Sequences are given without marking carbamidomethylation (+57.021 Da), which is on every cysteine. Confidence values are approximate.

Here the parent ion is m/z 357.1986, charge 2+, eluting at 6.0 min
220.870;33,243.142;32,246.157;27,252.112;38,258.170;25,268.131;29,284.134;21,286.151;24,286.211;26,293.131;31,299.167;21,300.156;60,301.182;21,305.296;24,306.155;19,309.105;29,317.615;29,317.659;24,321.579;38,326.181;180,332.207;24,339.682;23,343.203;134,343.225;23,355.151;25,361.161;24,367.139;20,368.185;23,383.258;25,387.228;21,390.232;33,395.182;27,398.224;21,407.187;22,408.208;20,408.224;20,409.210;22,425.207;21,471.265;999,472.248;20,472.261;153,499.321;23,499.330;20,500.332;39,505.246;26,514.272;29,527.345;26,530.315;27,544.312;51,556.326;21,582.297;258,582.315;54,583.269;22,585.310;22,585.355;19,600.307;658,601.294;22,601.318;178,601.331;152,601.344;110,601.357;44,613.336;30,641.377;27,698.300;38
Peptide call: LEGAPAR (95%)
Modified residues: none
Calculated monoisotopic mass: 712.3868 Da
Precursor error: -5.8 ppm
Measured neutral mass: 712.383 Da
Peptide ends: one end was not made by the enzyme
Residues the ladder does not order: A6-R7
Assigned peaks: y2 246.16; b3 300.16; y3-17 326.18; y3 343.20; y5 471.27; y6-18 582.30; y6-17 583.27; y6 600.31

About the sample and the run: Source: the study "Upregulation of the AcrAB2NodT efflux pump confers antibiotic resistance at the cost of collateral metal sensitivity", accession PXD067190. Taxon: Caulobacter vibrioides. Conditions of this sample: material: whole cells (total protein fraction). The enzyme used for digestion was trypsin. Instrument = timsTOF Pro.